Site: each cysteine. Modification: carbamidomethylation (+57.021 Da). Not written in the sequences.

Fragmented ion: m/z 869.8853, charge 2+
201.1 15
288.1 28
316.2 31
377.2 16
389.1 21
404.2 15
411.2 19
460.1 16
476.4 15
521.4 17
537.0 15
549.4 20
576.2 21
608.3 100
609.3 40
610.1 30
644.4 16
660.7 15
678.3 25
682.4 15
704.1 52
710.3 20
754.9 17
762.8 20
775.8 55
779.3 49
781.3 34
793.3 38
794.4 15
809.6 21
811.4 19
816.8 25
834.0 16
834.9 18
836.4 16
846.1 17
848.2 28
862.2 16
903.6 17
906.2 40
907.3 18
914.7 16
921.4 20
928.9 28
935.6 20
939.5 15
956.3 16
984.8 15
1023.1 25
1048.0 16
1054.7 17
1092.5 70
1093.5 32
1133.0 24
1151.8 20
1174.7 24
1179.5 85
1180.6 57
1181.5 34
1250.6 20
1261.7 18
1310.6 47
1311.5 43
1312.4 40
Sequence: VDTLMSGEIDCDDLR - high
Modifications: only the fixed ones | Molecular formula: C69H115N19O29S2 | Calculated mass: 1737.7550 Da | Error: +0.6 ppm | Backbone bonds with an ion: 7 of 14 | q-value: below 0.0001 | Organism: Arabidopsis thaliana | Measured neutral mass: 1737.756 Da | Order not shown by the fragments: V1-D2, G7-I9, C11-R15
Annotation: 288.1 is a3 or y2, 316.2 is b3, 411.2 is b4-H2O, 678.3 is y5, 762.8 is y13++, 793.3 is y6, 794.4 is y6 13C, 1092.5 is y9, 1093.5 is y9 13C, 1179.5 is y10, 1180.6 is y10 13C, 1310.6 is y11, 1311.5 is y11 13C

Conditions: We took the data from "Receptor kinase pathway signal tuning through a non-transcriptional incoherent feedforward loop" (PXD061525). The biological material was derived from Arabidopsis thaliana. Cleaved with trypsin. Mass spectrometer used: Orbitrap Fusion. Fragment m/z values are accurate only to about 0.5.